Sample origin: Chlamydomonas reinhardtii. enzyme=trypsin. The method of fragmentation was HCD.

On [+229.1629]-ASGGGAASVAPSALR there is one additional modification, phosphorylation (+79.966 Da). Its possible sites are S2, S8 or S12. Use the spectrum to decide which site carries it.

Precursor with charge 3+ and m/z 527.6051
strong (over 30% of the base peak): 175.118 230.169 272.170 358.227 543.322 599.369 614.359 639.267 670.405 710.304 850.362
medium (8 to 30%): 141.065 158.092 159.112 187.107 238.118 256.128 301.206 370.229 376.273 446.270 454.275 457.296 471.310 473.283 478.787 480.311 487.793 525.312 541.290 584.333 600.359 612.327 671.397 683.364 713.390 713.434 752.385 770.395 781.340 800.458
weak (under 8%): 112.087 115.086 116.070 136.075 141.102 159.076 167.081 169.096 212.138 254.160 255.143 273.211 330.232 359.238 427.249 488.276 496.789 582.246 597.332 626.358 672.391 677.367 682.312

A modification at S2 accounts for b_5 at 639.267, b_6 at 710.304 and y_8 at 800.458, whereas one at S8 does not. There is a fit between y_5 at 543.322, y_6 at 614.359 and b_6 at 710.304 and S2, and none between y_5 at 543.322, y_6 at 614.359 and b_6 at 710.304 and S12. Modified at S2: [+229.1629]-AS[+79.9663]GGGAASVAPSALR.

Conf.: 99%
Labelled peaks: 543.322 [y_5]; 175.118 [y_1]; 614.359 [y_6]; 850.362 [b_8-H2O]; 710.304 [b_6]; 639.267 [b_5]; 230.169 [tag ion]; 541.290 [b_5-H3PO4]; 612.327 [b_6-H3PO4]; 446.270 [y_4]; 256.128 [internal APS]; 525.312 [y_5-H2O]; 770.395 [b_8-H3PO4]; 800.458 [y_8]; 781.340 [b_7]; 158.092 [y_1-NH3]; 683.364 [b_7-H3PO4]; 159.112 [internal SV-CO]; 301.206 [b_1]; 141.065 [internal AS-H2O]; 370.229 [b_2-H3PO4]; 187.107 [internal SV]; 238.118 [internal APS-H2O]; 682.312 [a_6]; 359.238 [y_3]; 112.087 [R-NH3 immonium]; 141.102 [internal AP-CO]; 582.246 [b_4]; 169.096 [internal AP]; 273.211 [a_1]; 159.076 [internal AS]; 427.249 [b_3-H3PO4]; 597.332 [y_6-NH3]